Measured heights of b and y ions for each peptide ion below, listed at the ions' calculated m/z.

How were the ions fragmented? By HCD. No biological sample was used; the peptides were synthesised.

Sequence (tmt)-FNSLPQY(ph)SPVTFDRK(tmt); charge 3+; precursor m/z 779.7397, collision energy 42
	{266.692, 380} = y2²⁺
	{324.206, 20} = y3²⁺
	{376.276, 380} = y1
	{377.239, 310} = b1
	{397.740, 80} = y4²⁺
	{448.264, 190} = y5²⁺
	{491.282, 400} = b2
	{532.377, 270} = y2
	{546.324, 240} = y7²⁺
	{578.314, 999} = b3
	{589.840, 80} = y8²⁺
	{647.404, 40} = y3
	{691.398, 889} = b4
	{711.355, 40} = y9²⁺
	{794.472, 50} = y4
	{823.911, 210} = y11²⁺
	{895.520, 110} = y5
	{916.509, 130} = b6
	{994.588, 20} = y6
	{1091.641, 150} = y7
	{1178.673, 80} = y8
	{1246.571, 30} = b8
	{1646.814, 40} = y11

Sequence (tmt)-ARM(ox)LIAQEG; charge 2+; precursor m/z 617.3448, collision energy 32
	{205.082, 114} = y2
	{301.207, 38} = b1
	{333.140, 139} = y3
	{359.218, 89} = b4²⁺
	{404.178, 101} = y4
	{415.760, 253} = b5²⁺
	{451.278, 202} = b6²⁺
	{457.308, 63} = b2
	{515.307, 670} = b7²⁺
	{579.829, 999} = b8²⁺
	{830.512, 114} = b5
	{901.549, 114} = b6
	{933.482, 13} = y8
	{1029.608, 76} = b7

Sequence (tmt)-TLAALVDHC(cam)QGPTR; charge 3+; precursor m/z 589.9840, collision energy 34
	{175.119, 170} = y1
	{276.167, 10} = y2
	{331.218, 60} = b1
	{359.669, 20} = y6²⁺
	{373.219, 80} = y3
	{428.198, 659} = y7²⁺
	{430.241, 360} = y4
	{444.302, 110} = b2
	{485.712, 220} = y8²⁺
	{515.339, 300} = b3
	{525.811, 230} = b8²⁺
	{535.246, 130} = y9²⁺
	{558.299, 380} = y5
	{586.376, 999} = b4
	{605.826, 150} = b9²⁺
	{627.306, 40} = y11²⁺
	{662.825, 30} = y12²⁺
	{669.856, 120} = b10²⁺
	{698.366, 100} = b11²⁺
	{699.460, 639} = b5
	{718.330, 669} = y6
	{797.416, 20} = b13²⁺
	{798.529, 130} = b6
	{855.389, 240} = y7
	{913.556, 410} = b7
	{970.416, 280} = y8
	{1069.484, 70} = y9
	{1182.568, 10} = y10

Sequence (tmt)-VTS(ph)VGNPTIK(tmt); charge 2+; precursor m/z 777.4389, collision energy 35
	{329.239, 669} = b1
	{376.276, 999} = y1
	{430.286, 240} = b2
	{489.360, 260} = y2
	{590.407, 50} = y3
	{687.460, 779} = y4
	{801.503, 100} = y5
	{858.525, 270} = y6
	{867.417, 110} = b6
	{957.593, 140} = y7

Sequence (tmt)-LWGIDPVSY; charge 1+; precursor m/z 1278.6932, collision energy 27
	{343.254, 50} = b1
	{465.234, 20} = y4
	{529.334, 80} = b2
	{586.355, 60} = b3
	{699.439, 150} = b4
	{814.466, 999} = b5
	{911.519, 20} = b6
	{936.446, 80} = y8
	{1010.587, 140} = b7
	{1097.619, 80} = b8

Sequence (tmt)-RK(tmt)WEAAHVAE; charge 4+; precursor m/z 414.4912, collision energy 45
	{148.060, 400} = y1
	{193.639, 20} = b1²⁺
	{219.098, 170} = y2
	{310.541, 20} = b3³⁺
	{353.555, 480} = b4³⁺
	{372.268, 20} = b2²⁺
	{377.234, 240} = b5³⁺
	{386.271, 40} = b1
	{400.913, 100} = b6³⁺
	{465.308, 60} = b3²⁺
	{529.829, 999} = b4²⁺
	{565.348, 659} = b5²⁺
	{600.866, 240} = b6²⁺
	{1129.688, 20} = b5

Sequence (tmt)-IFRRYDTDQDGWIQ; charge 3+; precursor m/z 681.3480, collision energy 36
	{147.076, 999} = y1
	{260.160, 270} = y2
	{343.254, 50} = b1
	{401.766, 30} = b4²⁺
	{483.298, 20} = b5²⁺
	{490.323, 10} = b2
	{540.811, 519} = b6²⁺
	{591.335, 40} = b7²⁺
	{646.424, 10} = b3
	{648.849, 729} = b8²⁺
	{712.878, 60} = b9²⁺
	{770.391, 599} = b10²⁺
	{798.902, 659} = b11²⁺
	{891.942, 280} = b12²⁺
	{948.484, 30} = b13²⁺
	{1080.615, 20} = b6

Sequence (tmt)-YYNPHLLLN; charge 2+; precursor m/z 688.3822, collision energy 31
	{133.061, 10} = y1
	{246.145, 40} = y2
	{393.234, 20} = b1
	{452.729, 999} = b5²⁺
	{472.313, 10} = y4
	{509.271, 779} = b6²⁺
	{556.297, 30} = b2
	{565.813, 529} = b7²⁺
	{622.355, 110} = b8²⁺
	{670.340, 450} = b3
	{706.425, 20} = y6
	{767.393, 80} = b4
	{904.451, 150} = b5
	{1017.536, 40} = b6
	{1130.620, 10} = b7

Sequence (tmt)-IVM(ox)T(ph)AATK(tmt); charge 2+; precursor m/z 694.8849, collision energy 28
	{343.254, 589} = b1
	{376.276, 310} = y1
	{442.323, 400} = b2
	{477.323, 390} = y2
	{548.361, 330} = y3
	{589.358, 170} = b3
	{619.398, 999} = y4
	{770.372, 70} = b4
	{800.412, 20} = y5
	{841.409, 30} = b5
	{912.446, 90} = b6
	{947.447, 60} = y6
	{1046.516, 70} = y7

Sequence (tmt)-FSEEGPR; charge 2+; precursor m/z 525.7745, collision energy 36
	{175.119, 230} = y1
	{272.172, 80} = y2
	{329.193, 999} = y3
	{377.239, 190} = b1
	{458.236, 450} = y4
	{464.271, 160} = b2
	{587.278, 30} = y5
	{593.313, 639} = b3
	{674.310, 260} = y6
	{722.356, 699} = b4
	{779.377, 529} = b5

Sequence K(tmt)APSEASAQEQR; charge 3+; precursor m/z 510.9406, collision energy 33
	{175.119, 60} = y1
	{303.178, 120} = y2
	{429.302, 999} = b2
	{432.220, 70} = y3
	{551.760, 40} = y10²⁺
	{560.279, 130} = y4
	{613.387, 130} = b4
	{631.316, 240} = y5
	{718.348, 410} = y6
	{742.430, 120} = b5
	{789.385, 340} = y7
	{918.428, 170} = y8
	{1005.460, 160} = y9

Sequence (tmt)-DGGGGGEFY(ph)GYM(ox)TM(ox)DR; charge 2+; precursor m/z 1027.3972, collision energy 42
	{175.119, 989} = y1
	{290.146, 230} = y2
	{345.197, 999} = b1
	{402.219, 170} = b2
	{437.181, 140} = y3
	{459.240, 180} = b3
	{516.262, 160} = b4
	{538.229, 30} = y4
	{573.283, 180} = b5
	{630.304, 190} = b6
	{759.347, 500} = b7
	{906.415, 270} = b8
	{1149.445, 80} = b9
	{1206.467, 100} = b10
	{1369.530, 50} = b11
	{1617.613, 10} = b13

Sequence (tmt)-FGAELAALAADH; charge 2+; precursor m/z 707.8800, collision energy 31
	{156.077, 999} = y1
	{271.104, 549} = y2
	{342.141, 290} = y3
	{377.239, 60} = b1
	{413.178, 220} = y4
	{434.260, 20} = b2
	{505.297, 30} = b3
	{526.262, 60} = y5
	{597.299, 30} = y6
	{634.340, 90} = b4
	{668.336, 10} = y7
	{747.424, 80} = b5
	{818.461, 120} = b6
	{889.498, 210} = b7
	{1002.582, 100} = b8
	{1073.619, 90} = b9
	{1144.656, 40} = b10
	{1259.683, 40} = b11

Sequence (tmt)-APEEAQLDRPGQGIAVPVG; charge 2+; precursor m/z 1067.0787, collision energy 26
	{272.160, 210} = y3
	{301.207, 270} = b1
	{371.229, 30} = y4
	{527.303, 40} = b3
	{656.345, 50} = b4
	{727.382, 20} = b5
	{761.397, 20} = b12²⁺
	{789.907, 10} = b13²⁺
	{846.449, 60} = b14²⁺
	{855.441, 20} = b6
	{881.968, 170} = b15²⁺
	{894.504, 40} = y10
	{916.979, 30} = y18²⁺
	{931.502, 999} = b16²⁺
	{968.525, 20} = b7
	{980.029, 20} = b17²⁺
	{1029.563, 150} = b18²⁺
	{1050.605, 160} = y11
	{1083.552, 150} = b8
	{1165.632, 10} = y12
	{1239.653, 30} = b9
	{1278.716, 10} = y13
	{1477.812, 20} = y15
	{1606.855, 10} = y16
	{1861.997, 20} = b16